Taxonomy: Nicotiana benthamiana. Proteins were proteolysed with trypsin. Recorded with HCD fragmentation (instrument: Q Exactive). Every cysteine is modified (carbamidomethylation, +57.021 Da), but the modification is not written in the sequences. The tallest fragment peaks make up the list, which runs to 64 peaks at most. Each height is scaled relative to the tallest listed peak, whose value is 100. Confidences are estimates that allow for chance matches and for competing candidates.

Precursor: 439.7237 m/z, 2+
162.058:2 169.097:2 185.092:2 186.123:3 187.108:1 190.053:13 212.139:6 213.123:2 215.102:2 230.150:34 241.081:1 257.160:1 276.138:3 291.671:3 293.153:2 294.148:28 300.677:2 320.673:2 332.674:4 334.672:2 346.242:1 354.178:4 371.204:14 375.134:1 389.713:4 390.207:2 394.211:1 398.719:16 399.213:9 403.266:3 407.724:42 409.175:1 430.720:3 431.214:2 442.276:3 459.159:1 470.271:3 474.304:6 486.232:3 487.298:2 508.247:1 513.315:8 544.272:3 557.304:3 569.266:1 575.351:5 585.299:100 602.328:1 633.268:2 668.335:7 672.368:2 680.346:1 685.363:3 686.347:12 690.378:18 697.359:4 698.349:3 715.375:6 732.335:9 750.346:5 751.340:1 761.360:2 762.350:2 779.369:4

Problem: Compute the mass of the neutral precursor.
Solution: Evaluating 2 × (m/z − 1.00728) gives 877.433 Da.

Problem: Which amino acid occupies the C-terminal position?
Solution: It is lysine (K).

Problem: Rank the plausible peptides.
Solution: {"VDRVDM(ox)K": "99%"}

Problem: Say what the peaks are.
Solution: b5 585.30, prec-CH4SO++ 407.72, y2-CH4SO 230.15, y2 294.15, b3 371.20, b6 732.34, b6-CH4SO 668.34, y6-CH4SO 715.38, y6 779.37, y5++ 332.67, b3-NH3 354.18, a5 557.30, a4 442.28, y2-H2O 276.14, prec-H2O++ 430.72, int(DRVD) 486.23, b4 470.27, b5++ 293.15, y6-NH3 762.35, y6-H2O 761.36, y5-CH4SO++ 300.68, b2 215.10, prec-NH3++ 431.21, a2 187.11, y3 409.18, y4 508.25